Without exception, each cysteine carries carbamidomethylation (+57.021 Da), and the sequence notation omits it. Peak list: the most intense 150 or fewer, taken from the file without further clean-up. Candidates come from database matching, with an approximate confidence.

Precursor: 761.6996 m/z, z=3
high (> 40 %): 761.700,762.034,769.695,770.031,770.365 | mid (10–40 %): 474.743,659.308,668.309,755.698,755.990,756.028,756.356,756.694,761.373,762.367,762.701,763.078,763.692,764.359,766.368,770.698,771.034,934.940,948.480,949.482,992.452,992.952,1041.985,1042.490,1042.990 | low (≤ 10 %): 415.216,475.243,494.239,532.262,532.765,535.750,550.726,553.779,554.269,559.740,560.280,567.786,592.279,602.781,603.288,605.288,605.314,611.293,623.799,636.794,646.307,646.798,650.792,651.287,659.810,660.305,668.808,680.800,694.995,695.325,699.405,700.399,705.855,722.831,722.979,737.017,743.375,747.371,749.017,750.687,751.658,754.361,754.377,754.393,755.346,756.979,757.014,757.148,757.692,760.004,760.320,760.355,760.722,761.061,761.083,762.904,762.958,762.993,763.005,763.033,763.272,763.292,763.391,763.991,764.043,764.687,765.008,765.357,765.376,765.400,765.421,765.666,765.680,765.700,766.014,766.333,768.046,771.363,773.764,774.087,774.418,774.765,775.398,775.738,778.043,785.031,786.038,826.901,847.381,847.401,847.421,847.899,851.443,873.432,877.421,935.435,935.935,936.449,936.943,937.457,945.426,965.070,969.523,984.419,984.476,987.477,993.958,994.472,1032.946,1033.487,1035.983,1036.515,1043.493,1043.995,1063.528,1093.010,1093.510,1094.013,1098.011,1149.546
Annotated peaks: 415.216 [b4], 474.743 [y8(2+)], 475.243 [y8(2+) iso1], 494.239 [b9(2+)], 602.781 [b11-NH3(2+)], 603.288 [b11-NH3(2+) iso1], 611.293 [b11(2+)], 659.308 [b12-H2O(2+)], 659.810 [b12-H2O(2+) iso1], 668.309 [b12(2+)], 668.808 [b12(2+) iso1], 694.995 [y18(3+)], 695.325 [y18(3+) iso1], 747.371 [y6-NH3], 755.698 [parent-H2O(3+)], 756.028 [parent-H2O(3+) iso1], 756.356 [parent-H2O(3+) iso2], 756.694 [parent-H2O(3+) iso3], 761.700 [parent(3+)], 762.034 [parent(3+) iso1], 762.367 [parent(3+) iso2], 762.701 [parent(3+) iso3], 826.901 [y14(2+)], 873.432 [b8], 877.421 [y15(2+)], 934.940 [y16(2+)], 935.435 [y16(2+) iso1], 935.935 [y16(2+) iso2], 948.480 [y8], 949.482 [y8 iso1], 987.477 [b9], 992.452 [y17(2+)], 992.952 [y17(2+) iso1], 1033.487 [y18-NH3(2+)], 1041.985 [y18(2+)], 1042.490 [y18(2+) iso1], 1042.990 [y18(2+) iso2], 1043.493 [y18(2+) iso3], 1149.546 [y10]
Interpretation: VTVDDTNKNFSNPSDFNLQK
Conf.: 0.99
Close rivals: none
Modified residues: none; Formula: C98H151N27O36; Share of listed intensity explained: 38%; Cleavages seen: 10 of 19; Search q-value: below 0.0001; Order not shown by the fragments: V1-T2, N7-K8, P13-K20

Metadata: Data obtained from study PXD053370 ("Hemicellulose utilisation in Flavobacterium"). Organism(s): Flavobacterium sp. F52. Experimental condition: strain: DSM2064 (UW101); material: whole cells; medium: minimal A medium with xyloglucan. Digestion enzyme: trypsin. The experiment used Orbitrap Fusion as its mass spectrometer.